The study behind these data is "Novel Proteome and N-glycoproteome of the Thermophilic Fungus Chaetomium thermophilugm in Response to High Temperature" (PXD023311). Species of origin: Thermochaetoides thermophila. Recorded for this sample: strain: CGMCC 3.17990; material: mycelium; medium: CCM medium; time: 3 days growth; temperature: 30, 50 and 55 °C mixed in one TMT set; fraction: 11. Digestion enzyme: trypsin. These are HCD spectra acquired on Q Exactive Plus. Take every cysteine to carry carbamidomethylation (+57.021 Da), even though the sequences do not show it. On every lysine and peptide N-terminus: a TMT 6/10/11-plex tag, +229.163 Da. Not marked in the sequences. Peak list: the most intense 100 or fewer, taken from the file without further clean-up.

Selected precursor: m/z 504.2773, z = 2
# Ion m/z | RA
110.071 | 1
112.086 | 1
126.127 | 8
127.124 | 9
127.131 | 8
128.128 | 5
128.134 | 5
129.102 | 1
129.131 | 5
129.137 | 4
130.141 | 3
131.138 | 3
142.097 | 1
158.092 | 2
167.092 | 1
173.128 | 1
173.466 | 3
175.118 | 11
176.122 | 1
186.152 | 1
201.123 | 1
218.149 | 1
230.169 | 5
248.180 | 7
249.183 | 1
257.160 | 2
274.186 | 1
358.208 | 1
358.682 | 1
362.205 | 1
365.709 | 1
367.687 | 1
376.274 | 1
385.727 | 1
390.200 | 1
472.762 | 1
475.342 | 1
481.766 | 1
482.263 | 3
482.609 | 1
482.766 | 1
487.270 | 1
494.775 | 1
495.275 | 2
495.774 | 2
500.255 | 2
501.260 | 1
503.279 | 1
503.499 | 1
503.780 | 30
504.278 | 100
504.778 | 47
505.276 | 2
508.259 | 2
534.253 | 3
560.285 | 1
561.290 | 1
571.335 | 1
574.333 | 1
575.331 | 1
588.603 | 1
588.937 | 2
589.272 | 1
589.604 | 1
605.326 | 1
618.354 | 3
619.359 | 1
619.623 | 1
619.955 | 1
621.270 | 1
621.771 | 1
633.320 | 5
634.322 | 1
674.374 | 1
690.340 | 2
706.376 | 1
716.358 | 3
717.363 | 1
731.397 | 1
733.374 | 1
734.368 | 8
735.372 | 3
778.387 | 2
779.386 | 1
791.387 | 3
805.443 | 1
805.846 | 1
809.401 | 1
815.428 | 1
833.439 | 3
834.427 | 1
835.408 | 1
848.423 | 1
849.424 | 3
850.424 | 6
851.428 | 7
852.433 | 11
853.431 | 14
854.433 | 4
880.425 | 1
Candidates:
1) CGSVTVR - very strong, 99%
Modifications: only the fixed ones | Formula: C38[13C]4H75N12[15N]O13S | Calculated monoisotopic mass: 1006.5433 Da | Mass error: -3.2 ppm | Intensity explained: 65% | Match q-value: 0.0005 | Measured neutral mass: 1006.540 Da | Residues the ladder does not order: G2-S3
Fragment annotation: 175.118 is y1, 274.186 is y2, 618.354 is y6, 390.200 is b1, 534.253 is b3, 633.320 is b4, 734.368 is b5, 833.439 is b6, 158.092 is y1-NH3, 257.160 is y2-NH3, 358.208 is y3-NH3, 716.358 is b5-H2O, 815.428 is b6-H2O, 362.205 is a1, 605.326 is a4, 706.376 is a5, 805.443 is a6, 495.275 is prec-H2O(2+), 504.278 is prec(2+), 112.086 is imm. R-NH3, 230.169 is tag ion, 126.127 is reporter, 127.124 is reporter, 127.131 is reporter, 128.128 is reporter, 128.134 is reporter, 129.131 is reporter, 129.137 is reporter, 130.141 is reporter, 131.138 is reporter, 176.122 is y1 13C, 495.774 is prec-H2O(2+) 13C, 504.778 is prec(2+) 13C, 505.276 is prec(2+) 13C2, 619.359 is y6 13C, 634.322 is b4 13C, 717.363 is b5-H2O 13C, 735.372 is b5 13C